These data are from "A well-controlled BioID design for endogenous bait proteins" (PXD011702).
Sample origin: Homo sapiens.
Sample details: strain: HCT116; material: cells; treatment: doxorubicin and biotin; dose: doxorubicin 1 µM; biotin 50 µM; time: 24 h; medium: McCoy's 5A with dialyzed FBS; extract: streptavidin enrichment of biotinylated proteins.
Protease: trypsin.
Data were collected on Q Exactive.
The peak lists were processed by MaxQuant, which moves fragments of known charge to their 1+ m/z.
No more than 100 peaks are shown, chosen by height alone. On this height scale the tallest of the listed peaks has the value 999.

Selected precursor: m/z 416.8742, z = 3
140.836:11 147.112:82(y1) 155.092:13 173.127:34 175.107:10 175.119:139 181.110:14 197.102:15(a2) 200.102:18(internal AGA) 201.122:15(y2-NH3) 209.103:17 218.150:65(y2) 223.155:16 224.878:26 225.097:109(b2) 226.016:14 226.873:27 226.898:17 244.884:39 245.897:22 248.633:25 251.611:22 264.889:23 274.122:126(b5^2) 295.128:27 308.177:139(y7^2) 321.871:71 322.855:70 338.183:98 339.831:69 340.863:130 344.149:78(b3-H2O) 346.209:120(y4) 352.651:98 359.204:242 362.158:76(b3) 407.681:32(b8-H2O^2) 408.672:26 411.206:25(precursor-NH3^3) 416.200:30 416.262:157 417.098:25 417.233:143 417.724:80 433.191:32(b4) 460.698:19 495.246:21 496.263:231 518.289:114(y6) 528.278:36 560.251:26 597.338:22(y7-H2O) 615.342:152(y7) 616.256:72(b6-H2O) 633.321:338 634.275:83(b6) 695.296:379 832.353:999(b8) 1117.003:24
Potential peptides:
- SHHANSPTAGAAK - 0.99
Modifications: none | Calculated monoisotopic mass: 1247.6007 Da | Error: +0.1 ppm | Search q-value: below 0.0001 | Source protein: Microtubule-associated protein RP/EB family member 2 (MAPRE2, Q15555) | Protein's organism: Homo sapiens | Order not shown by the fragments: S1-H2, G10-A11